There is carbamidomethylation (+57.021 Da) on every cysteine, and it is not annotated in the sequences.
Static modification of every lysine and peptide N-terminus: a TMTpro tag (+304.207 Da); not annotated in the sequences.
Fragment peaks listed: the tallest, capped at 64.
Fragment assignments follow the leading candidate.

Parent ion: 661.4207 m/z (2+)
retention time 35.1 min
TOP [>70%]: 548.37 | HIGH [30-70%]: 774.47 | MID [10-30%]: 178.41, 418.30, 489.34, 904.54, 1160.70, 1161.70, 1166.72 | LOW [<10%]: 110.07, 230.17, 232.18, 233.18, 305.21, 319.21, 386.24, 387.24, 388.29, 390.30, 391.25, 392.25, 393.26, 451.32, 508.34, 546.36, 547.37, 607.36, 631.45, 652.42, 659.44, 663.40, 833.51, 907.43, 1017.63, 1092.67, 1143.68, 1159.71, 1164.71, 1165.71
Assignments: 305.21 (tag ion) | 390.30 (a1) | 418.30 (b1) | 451.32 (y1) | 489.34 (b2) | 546.36 (b3) | 548.37 (y2) | 631.45 (a4) | 652.42 (p-H2O^2) | 659.44 (b4) | 663.40 (y3) | 774.47 (b5) | 833.51 (y5) | 904.54 (y6)
Peptide: IAGLDPK (confidence 0.99)
Mods: only the fixed ones; Mass error: +0.5 ppm; Bond coverage: 6 of 6; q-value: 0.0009; Protein's organism: Homo sapiens; Termini: one end was not made by the enzyme; Order not fixed by the main ion series: none

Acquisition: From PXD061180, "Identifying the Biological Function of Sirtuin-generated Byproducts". Source organism: Homo sapiens. The digest was prepared with trypsin. MS instrument: Orbitrap Fusion Lumos | fragmentation: HCD.